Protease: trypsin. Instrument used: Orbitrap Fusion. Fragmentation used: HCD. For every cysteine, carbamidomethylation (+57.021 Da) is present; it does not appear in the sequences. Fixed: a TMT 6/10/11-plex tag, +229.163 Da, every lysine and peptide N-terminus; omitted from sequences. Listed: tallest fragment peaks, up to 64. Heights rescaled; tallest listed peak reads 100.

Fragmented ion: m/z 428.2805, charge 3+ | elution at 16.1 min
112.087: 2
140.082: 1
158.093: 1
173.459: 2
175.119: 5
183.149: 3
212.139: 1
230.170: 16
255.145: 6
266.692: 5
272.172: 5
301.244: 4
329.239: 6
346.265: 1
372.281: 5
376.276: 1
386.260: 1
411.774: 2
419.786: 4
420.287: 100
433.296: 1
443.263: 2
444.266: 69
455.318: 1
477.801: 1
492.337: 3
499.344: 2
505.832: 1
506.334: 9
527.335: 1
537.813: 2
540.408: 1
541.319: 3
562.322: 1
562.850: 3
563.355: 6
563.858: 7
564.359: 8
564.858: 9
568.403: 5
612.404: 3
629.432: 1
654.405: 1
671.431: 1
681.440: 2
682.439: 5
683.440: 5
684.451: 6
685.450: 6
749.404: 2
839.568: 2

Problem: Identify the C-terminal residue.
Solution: It is arginine (R).

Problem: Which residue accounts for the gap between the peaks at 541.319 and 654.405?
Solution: The observed gap, 113.086, agrees with the residue mass of leucine or isoleucine (L/I), 113.084.

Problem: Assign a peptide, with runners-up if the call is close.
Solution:
#1 VDPIKPR (prob. 99%)

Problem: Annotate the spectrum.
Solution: 112.087 imm. R-17, 158.093 y1-17, 175.119 y1, 230.170 cleaved tag, 255.145 y2-17, 272.172 y2, 301.244 a1, 329.239 b1, 411.774 y5-17^2, 420.287 y5^2, 444.266 b2, 455.318 internal-KP, 477.801 y6^2, 506.334 b5^2, 541.319 b3, 568.403 internal-PIK, 612.404 y3-17, 629.432 y3, 654.405 b4, 839.568 y5

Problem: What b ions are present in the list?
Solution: b1, b2, b3, b4 and b5.

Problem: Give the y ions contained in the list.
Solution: y1, y2, y3, y5 and y6.

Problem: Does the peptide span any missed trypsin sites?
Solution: Missed sites: 0.